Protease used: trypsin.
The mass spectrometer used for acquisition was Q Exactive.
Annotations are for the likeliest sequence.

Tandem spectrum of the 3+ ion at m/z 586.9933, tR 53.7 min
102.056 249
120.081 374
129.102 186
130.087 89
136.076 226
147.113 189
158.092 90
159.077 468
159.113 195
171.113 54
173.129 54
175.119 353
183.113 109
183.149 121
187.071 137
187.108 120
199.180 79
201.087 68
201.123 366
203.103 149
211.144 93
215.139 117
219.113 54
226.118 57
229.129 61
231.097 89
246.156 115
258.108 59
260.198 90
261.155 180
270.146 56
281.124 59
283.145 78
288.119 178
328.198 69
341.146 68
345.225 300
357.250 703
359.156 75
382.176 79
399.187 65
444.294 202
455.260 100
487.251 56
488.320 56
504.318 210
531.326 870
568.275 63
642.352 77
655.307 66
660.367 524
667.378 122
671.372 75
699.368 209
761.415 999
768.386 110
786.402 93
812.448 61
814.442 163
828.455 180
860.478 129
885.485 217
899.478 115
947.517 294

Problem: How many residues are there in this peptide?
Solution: Number of residues: 16.

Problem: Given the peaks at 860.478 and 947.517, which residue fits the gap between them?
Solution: It works out to 87.039, which fits serine (S) (residue mass 87.032).

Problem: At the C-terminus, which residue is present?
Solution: Arginine [R].

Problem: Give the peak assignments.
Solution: 175.12 = y1 | 246.16 = y2 | 345.23 = y3 | 444.29 = y4 | 531.33 = y5 | 660.37 = y6 | 761.42 = y7 | 860.48 = y8 | 947.52 = y9 | 699.37 = b6 | 812.45 = b7 | 899.48 = b8 | 158.09 = y1-NH3 | 229.13 = y2-NH3 | 328.20 = y3-NH3 | 642.35 = y6-H2O | 814.44 = y15-H2O 2+ | 568.28 = b5-H2O | 671.37 = a6 | 159.11 = internal SV-CO | 171.11 = internal VA | 173.13 = internal LS-CO | 183.11 = internal LS-H2O | 187.11 = internal SV | 201.12 = internal LS | 203.10 = internal TE-CO | 231.10 = internal TE | 102.06 = imm E

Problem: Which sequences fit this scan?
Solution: INDKDILSVTESVVAR
Conf.: very high, 99%
Other possibilities: none close
Looks chimeric with: TGEAFYFPLK/2 at m/z 586.80, with 147.11 = y1 | 159.08 = b2 | 260.20 = y2 | 288.12 = b3 | 357.25 = y3 | 359.16 = b4 | 504.32 = y4 | 667.38 = y5 | 885.49 = y7